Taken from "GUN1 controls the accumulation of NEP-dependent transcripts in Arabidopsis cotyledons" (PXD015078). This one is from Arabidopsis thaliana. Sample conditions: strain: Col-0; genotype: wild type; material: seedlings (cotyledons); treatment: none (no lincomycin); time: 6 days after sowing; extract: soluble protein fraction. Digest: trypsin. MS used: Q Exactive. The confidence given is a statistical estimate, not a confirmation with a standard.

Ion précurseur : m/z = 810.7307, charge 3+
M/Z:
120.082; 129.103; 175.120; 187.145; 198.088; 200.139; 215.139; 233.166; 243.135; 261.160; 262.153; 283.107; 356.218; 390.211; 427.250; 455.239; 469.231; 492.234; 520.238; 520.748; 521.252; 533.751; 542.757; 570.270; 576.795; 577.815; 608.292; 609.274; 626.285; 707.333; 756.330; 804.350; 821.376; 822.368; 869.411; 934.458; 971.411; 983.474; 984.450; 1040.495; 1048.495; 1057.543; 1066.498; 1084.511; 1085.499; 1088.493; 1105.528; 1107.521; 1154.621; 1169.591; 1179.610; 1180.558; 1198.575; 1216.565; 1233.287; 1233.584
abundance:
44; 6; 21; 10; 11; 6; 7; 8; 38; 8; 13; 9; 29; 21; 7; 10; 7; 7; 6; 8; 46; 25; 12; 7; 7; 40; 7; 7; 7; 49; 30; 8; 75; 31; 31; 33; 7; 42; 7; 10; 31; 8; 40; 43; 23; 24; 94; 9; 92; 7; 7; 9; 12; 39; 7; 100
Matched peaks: y(1) +R = 175.12 | y(2) +S = 262.15 | y(3) +Q = 390.21 | y(4) +M = 521.25 | y(5) +W = 707.33 | y(6) +N = 821.38 | y(7) +L = 934.46 | y(8) +N = 1048.50 | y(9) +G = 1105.53 | y(10) +Q = 1233.58 | y(19)²⁺ = 1085.50 | b(2) +FL = 261.16 | b(4) +GH = 455.24 | b(5) +N[Deamidated] = 570.27 | b(7) +GE = 756.33 | b(8) +I = 869.41 | b(9) +N = 983.47 | b(9)²⁺ = 492.23 | b(10) +T = 1084.51 | b(10)²⁺ = 542.76 | y(6)-NH3 = 804.35 | y(9)-NH3 = 1088.49 | y(10)-NH3 = 1216.57 | y(10)-H2O²⁺ = 608.29 | b(6)-H2O = 609.27 | b(10)-H2O = 1066.50 | b(10)-H2O²⁺ = 533.75 | b(11)-NH3 = 1180.56 | a(2) = 233.17 | a(4) = 427.25 | internal-TI-CO = 187.15 | internal-TI = 215.14 | internal-EI = 243.14 | immonium F = 120.08
Putative peptide: FLGHN[Deamidated]GEINTIQGNLNWMQSR (0.98)
Modified residues: deamidation on N5
Formula: C105H160N32O33S
Monoisotopic mass: 2429.1546 Da
Precursor error: +6.4 ppm
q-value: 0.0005